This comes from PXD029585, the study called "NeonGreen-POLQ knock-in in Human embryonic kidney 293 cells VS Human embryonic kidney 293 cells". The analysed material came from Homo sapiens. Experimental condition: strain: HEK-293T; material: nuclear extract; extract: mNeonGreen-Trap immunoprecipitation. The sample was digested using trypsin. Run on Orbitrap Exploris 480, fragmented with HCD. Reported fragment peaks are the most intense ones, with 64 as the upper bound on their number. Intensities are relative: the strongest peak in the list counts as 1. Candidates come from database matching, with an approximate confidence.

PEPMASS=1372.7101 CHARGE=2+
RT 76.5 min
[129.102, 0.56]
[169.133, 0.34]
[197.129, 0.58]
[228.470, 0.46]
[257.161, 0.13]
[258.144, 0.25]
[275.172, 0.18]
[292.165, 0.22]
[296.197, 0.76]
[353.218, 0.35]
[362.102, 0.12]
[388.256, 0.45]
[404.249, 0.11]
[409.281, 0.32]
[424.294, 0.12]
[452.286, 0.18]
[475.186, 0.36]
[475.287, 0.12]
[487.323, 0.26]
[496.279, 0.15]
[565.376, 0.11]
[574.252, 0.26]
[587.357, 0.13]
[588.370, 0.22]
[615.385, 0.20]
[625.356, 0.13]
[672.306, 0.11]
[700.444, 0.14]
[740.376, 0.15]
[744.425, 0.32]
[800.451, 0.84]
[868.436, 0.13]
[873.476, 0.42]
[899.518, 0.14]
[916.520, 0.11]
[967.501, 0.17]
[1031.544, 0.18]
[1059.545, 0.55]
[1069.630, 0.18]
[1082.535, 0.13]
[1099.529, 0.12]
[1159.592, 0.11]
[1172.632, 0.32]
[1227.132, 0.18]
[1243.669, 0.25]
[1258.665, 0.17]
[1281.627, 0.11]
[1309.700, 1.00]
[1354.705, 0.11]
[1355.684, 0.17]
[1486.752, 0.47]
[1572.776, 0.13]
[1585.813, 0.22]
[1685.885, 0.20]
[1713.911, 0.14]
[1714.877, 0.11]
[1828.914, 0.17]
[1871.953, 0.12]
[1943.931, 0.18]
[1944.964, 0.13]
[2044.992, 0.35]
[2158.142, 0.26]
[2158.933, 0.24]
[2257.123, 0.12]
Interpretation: YKPVVLTDDQVDQALWEEQVLQK (prob. 99%)
PTMs: none
Chemical formula: C124H194N30O40
Monoisotopic mass: 2743.4069 Da
Precursor mass error: -0.4 ppm
Share of listed intensity explained: 60%
Bond coverage: 18 of 22
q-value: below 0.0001
Species: Homo sapiens
Measured neutral mass: 2743.406 Da
Residues the ladder does not order: Y1-K2, P3-V4, D12-Q13, Q22-K23
Peaks accounted for:
internal-PVV 296.20
internal-PV 197.13
y1-H2O+ 129.10
y8+ 1059.55
y12+ 1486.75
y3+ 388.26
y7+ 873.48
y17+ 2044.99
internal-PV-CO 169.13
y9+ 1172.63
y6+ 744.43
internal-PVVL 409.28
y4+ 487.32
y10+ 1243.67
y2-NH3+ 258.14
b2+ 292.17
y13+ 1585.81
b15+ 1685.89
y5+ 615.39
b9+ 1031.54
y21++ 1227.13
y16+ 1943.93
y2+ 275.17
b11+ 1258.67
b12-H2O+ 1355.68
y15+ 1828.91
b6+ 700.44
y2-H2O+ 257.16
b14+ 1572.78
b5+ 587.36
internal-PVVLTD 625.36
y19+ 2257.12
b16+ 1871.95
internal-KPVV 424.29
b10+ 1159.59
y11-NH3+ 1354.71
b8+ 916.52